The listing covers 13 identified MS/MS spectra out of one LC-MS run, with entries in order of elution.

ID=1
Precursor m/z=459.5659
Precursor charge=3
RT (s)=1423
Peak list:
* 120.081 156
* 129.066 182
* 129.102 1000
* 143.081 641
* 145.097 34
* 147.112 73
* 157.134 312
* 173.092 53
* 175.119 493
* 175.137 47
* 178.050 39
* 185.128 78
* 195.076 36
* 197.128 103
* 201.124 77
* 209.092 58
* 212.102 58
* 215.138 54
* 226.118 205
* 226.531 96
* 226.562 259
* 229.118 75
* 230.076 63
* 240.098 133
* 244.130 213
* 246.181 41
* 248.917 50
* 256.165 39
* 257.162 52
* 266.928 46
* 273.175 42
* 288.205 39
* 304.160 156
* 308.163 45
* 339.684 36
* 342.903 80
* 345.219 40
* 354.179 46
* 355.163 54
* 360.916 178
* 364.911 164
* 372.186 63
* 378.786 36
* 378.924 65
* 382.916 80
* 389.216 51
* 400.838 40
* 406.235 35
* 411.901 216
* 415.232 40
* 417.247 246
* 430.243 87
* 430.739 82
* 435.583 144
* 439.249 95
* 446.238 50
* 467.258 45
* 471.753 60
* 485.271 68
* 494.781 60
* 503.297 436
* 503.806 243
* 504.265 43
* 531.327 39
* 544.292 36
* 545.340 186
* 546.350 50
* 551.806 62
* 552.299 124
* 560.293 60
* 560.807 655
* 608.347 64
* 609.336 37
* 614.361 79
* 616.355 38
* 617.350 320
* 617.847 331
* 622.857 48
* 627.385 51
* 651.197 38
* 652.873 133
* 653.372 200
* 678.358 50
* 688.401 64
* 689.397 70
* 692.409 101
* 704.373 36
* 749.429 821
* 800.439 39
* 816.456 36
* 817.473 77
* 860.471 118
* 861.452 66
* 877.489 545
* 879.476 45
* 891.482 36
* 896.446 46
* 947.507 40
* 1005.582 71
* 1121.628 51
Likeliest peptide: EQIDNVM(+15.99)DKIR - 90%
Mods: oxidation on M7; Share of listed intensity explained: 9%; Precursor neutral mass: 1375.676 Da
Annotation: 175.12 [y1]; 240.10 [b2-H2O]; 257.16 [y4-H2O++]; 288.21 [y2]; 339.68 [y5++]; 389.22 [y6++]; 446.24 [y7++]; 531.33 [y4]; 560.29 [y9++]; 614.36 [y5-CH4SO]; 678.36 [y5]; 891.48 [y7]
Looks chimeric with: AALDKQGFKIER, 3+, precursor 459.26. Ions: 143.08 [b2]; 256.17 [b3]; 304.16 [y2]; 417.25 [y3]; 545.34 [y4]; 692.41 [y5]; 749.43 [y6]; 877.49 [y7]; 1005.58 [y8]

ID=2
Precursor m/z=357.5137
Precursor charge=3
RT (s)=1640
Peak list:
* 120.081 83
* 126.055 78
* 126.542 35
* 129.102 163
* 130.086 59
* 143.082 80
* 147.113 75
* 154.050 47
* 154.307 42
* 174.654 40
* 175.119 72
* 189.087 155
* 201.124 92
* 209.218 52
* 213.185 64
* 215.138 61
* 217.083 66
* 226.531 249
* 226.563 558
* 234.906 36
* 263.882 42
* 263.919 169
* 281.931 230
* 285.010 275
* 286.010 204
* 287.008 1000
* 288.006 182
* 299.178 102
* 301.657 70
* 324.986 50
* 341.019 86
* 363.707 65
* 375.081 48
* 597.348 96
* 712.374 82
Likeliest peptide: SEAADFRFK - 90%
Mods: none; Share of listed intensity explained: 18%; Precursor neutral mass: 1069.519 Da
Annotation: 120.08 [imm(F)]; 129.10 [y1-H2O]; 130.09 [y1-NH3]; 147.11 [y1]; 189.09 [a2]; 217.08 [b2]; 299.18 [y4++]; 597.35 [y4]; 712.37 [y5]

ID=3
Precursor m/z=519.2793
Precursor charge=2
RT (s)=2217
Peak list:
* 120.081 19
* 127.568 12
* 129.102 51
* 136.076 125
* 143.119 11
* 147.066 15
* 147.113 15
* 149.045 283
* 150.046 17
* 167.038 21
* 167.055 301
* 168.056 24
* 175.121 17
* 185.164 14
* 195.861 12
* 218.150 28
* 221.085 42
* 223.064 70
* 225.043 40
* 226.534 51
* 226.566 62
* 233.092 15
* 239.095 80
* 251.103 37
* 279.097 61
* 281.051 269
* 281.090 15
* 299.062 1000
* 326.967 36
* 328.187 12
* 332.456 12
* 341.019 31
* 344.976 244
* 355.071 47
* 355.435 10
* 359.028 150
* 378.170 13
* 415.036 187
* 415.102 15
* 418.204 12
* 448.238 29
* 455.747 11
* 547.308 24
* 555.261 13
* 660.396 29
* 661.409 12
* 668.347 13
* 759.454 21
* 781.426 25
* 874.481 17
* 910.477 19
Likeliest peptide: YDVIVTEAK - 90%
Mods: none; Share of listed intensity explained: 12%; Precursor neutral mass: 1036.544 Da
Annotation: 129.10 [y1-H2O]; 136.08 [imm(Y)]; 147.11 [y1]; 218.15 [y2]; 251.10 [a2]; 279.10 [b2]; 378.17 [b3]; 448.24 [y4]; 547.31 [y5]; 660.40 [y6]; 759.45 [y7]; 874.48 [y8]

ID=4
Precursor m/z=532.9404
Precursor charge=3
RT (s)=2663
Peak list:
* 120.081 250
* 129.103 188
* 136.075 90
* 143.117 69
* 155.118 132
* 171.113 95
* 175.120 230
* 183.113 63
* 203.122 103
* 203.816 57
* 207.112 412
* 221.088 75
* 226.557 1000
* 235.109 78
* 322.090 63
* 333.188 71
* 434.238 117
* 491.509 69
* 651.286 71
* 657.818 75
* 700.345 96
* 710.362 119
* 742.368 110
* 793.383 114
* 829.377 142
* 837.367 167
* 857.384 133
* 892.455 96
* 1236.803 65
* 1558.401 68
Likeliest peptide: LGLNDKVM(+15.99)FETTGR - 90%
Mods: oxidation on M8; Share of listed intensity explained: 32%; Precursor neutral mass: 1595.799 Da
Annotation: 120.08 [imm(F)]; 143.12 [a2]; 171.11 [b2]; 175.12 [y1]; 333.19 [y3]; 434.24 [y4]; 710.36 [y13-CH4SO++]; 742.37 [y13++]; 793.38 [y7-CH4SO]; 857.38 [y7]; 892.46 [y8-CH4SO]

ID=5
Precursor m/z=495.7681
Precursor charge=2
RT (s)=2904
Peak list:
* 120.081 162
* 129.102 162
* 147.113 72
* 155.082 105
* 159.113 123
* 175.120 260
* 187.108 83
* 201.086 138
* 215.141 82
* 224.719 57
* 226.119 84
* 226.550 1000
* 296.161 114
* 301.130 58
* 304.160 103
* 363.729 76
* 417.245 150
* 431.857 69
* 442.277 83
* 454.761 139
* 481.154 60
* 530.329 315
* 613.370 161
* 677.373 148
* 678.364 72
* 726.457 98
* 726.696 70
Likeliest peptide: EALM(+15.99)ILER - 99%
Mods: oxidation on M4; Share of listed intensity explained: 34%; Precursor neutral mass: 989.522 Da
Annotation: 175.12 [y1]; 201.09 [b2]; 296.16 [b3-H2O]; 304.16 [y2]; 417.25 [y3]; 530.33 [y4]; 613.37 [y5-CH4SO]; 677.37 [y5]

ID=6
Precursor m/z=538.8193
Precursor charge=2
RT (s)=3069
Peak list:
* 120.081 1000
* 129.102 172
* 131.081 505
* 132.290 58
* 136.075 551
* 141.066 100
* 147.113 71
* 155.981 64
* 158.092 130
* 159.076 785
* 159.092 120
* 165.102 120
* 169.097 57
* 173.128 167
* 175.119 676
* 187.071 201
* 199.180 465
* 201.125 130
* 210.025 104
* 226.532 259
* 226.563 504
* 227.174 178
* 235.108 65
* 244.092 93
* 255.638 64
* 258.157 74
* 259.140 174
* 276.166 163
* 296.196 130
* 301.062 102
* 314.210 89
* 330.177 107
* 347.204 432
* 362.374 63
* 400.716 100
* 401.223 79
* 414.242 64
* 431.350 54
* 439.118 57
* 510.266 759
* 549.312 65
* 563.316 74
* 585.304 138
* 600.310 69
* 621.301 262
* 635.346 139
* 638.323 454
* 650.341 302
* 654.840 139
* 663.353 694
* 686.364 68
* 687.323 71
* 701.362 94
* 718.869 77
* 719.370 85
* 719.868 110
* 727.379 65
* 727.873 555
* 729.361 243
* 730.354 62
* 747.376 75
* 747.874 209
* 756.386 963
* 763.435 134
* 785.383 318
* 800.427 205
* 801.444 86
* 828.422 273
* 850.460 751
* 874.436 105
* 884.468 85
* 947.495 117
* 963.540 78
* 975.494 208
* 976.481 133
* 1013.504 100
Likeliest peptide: LLSISSTSLR - 99%
Mods: none; Share of listed intensity explained: 18%; Precursor neutral mass: 1075.624 Da
Annotation: 158.09 [y1-NH3]; 175.12 [y1]; 199.18 [a2]; 227.17 [b2]; 296.20 [b3-H2O]; 314.21 [b3]; 563.32 [y5]; 650.34 [y6]; 763.44 [y7]; 850.46 [y8]; 963.54 [y9]
Looks chimeric with: TGEGVREVFQYATR, 3+, precursor 538.27. Ions: 159.08 [b2]; 276.17 [y2]; 347.20 [y3]; 510.27 [y4]; 600.31 [b6]; 638.32 [y5]; 828.42 [b8]; 1013.50 [y8]

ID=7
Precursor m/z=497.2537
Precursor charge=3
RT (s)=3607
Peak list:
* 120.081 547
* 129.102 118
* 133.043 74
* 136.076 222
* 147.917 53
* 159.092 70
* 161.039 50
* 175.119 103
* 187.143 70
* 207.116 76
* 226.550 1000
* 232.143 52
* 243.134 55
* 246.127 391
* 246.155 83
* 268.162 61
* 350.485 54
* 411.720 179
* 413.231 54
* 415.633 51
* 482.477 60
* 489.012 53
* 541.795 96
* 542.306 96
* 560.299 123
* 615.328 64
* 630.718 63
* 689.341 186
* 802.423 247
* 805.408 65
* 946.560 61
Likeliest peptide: C(+57.02)IEATILEFHTR - 90%
Mods: carbamidomethylation on C1; Share of listed intensity explained: 41%; Precursor neutral mass: 1488.739 Da
Annotation: 120.08 [imm(F)]; 133.04 [a1]; 175.12 [y1]; 207.12 [y3++]; 243.13 [int. IE]; 246.13 [a2]; 413.23 [y3]; 560.30 [y4]; 689.34 [y5]; 802.42 [y6]

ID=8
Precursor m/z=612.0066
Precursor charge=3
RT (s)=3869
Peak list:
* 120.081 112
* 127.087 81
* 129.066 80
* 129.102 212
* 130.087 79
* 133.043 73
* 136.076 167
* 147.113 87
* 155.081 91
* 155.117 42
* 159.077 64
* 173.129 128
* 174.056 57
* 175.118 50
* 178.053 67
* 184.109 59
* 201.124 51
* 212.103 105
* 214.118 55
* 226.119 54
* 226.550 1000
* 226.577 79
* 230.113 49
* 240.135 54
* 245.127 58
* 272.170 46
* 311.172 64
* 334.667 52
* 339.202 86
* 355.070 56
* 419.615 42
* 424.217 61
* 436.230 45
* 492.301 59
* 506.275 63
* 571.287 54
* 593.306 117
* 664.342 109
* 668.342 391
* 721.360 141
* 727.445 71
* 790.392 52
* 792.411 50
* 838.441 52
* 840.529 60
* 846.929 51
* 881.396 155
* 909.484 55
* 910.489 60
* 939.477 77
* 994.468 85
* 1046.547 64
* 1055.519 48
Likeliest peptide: IFKPQLIIC(+57.02)GASAYPR - 99%
Mods: carbamidomethylation on C9; Share of listed intensity explained: 30%; Precursor neutral mass: 1832.998 Da
Annotation: 120.08 [imm(F)]; 133.04 [imm(C(cam))]; 136.08 [imm(Y)]; 175.12 [y1]; 212.10 [int. ASA-H2O]; 230.11 [int. ASA]; 245.13 [y4-NH3++]; 272.17 [y2]; 339.20 [int. PQL]; 506.28 [y4]; 593.31 [y5]; 664.34 [y6]; 721.36 [y7]; 727.45 [b6]; 840.53 [b7]; 881.40 [y8]; 994.47 [y9]

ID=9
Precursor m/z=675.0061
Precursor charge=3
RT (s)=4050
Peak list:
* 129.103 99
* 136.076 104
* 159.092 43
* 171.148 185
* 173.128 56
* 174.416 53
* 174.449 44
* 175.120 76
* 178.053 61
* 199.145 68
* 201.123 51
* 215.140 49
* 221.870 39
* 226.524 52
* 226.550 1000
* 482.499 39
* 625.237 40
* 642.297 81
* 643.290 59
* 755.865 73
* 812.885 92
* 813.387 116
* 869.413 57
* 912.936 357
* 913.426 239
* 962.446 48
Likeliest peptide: VVSLNNLANC(+57.02)LYDRSER - 90%
Mods: carbamidomethylation on C10; Share of listed intensity explained: 38%; Precursor neutral mass: 2021.996 Da
Annotation: 136.08 [imm(Y)]; 171.15 [a2]; 175.12 [y1]; 199.15 [b2]; 642.30 [y10++]; 755.87 [y12++]; 812.89 [y13++]; 813.39 [y13++ 13C]; 869.41 [y14++]; 912.94 [y15++]

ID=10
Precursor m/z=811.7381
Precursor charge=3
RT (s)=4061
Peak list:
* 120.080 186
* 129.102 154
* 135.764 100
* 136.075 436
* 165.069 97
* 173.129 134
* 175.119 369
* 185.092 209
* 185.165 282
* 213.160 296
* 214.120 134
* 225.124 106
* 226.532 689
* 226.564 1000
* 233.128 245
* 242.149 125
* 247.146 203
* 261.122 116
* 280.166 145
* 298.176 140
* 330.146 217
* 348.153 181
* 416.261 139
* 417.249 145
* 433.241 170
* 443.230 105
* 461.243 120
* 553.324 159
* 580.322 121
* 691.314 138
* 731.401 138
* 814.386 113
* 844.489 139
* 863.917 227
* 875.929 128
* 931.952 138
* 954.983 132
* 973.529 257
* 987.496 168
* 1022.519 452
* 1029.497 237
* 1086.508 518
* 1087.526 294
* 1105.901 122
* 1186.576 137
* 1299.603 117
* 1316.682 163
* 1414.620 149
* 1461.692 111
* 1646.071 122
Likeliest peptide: YPSIFVVNVDNVGSNQM(+15.99)HQIR - 99%
Mods: oxidation on M17; Share of listed intensity explained: 37%; Precursor neutral mass: 2432.192 Da
Annotation: 120.08 [imm(F)]; 136.08 [imm(Y)]; 175.12 [y1]; 233.13 [a2]; 261.12 [b2]; 280.17 [int. PSI-H2O]; 298.18 [int. PSI]; 330.15 [b3-H2O]; 348.15 [b3]; 416.26 [y3]; 433.24 [a4]; 443.23 [b4-H2O]; 461.24 [b4]; 553.32 [y4]; 814.39 [y14++]; 863.92 [y15++]; 1029.50 [y8]; 1086.51 [y9]; 1299.60 [y11]

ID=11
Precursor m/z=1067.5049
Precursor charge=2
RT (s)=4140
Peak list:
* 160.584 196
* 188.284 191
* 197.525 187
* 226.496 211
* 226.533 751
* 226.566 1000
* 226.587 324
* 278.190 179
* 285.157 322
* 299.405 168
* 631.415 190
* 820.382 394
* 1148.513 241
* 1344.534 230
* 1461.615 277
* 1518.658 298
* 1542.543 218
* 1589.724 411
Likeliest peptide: NGLFLAGPESAGAEPGPAC(+57.02)YR - 90%
Mods: carbamidomethylation on C19; Share of listed intensity explained: 34%; Precursor neutral mass: 2132.995 Da
Annotation: 285.16 [b3]; 820.38 [y7]; 1148.51 [y11]; 1461.62 [y14]; 1518.66 [y15]; 1589.72 [y16]

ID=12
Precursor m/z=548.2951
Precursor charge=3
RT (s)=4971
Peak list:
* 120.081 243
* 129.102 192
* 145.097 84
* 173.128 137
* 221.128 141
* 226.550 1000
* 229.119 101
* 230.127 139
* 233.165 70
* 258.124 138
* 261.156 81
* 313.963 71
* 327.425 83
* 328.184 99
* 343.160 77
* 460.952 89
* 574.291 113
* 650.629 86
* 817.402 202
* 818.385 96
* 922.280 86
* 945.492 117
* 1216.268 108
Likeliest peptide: AWIDVIKGWGVNER - 90%
Mods: none; Share of listed intensity explained: 20%; Precursor neutral mass: 1641.863 Da
Annotation: 230.13 [a2]; 258.12 [b2]; 574.29 [y5]; 817.40 [y7]; 945.49 [y8]

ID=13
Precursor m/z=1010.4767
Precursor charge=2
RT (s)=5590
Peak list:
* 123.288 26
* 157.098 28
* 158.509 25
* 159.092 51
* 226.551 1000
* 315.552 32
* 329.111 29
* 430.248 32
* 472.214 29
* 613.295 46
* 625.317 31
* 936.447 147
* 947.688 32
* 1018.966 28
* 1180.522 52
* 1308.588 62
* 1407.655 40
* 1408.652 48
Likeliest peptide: SPWELVQEDPVDTYWR - 90%
Mods: none; Share of listed intensity explained: 29%; Precursor neutral mass: 2018.939 Da
Annotation: 157.10 [a2]; 159.09 [imm(W)]; 613.30 [b5]; 625.32 [y4]; 936.45 [y7]; 1180.52 [y9]; 1308.59 [y10]; 1407.66 [y11]; 1408.65 [y11 13C]

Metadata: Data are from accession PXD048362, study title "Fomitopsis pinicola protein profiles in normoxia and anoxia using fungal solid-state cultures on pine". The biological source of the sample is Fomitopsis pinicola. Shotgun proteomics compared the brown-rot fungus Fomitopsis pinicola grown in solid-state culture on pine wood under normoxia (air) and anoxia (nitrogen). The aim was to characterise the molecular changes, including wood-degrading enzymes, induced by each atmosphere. Peptides were generated by digestion with trypsin. Source instrument: Orbitrap Exploris 480.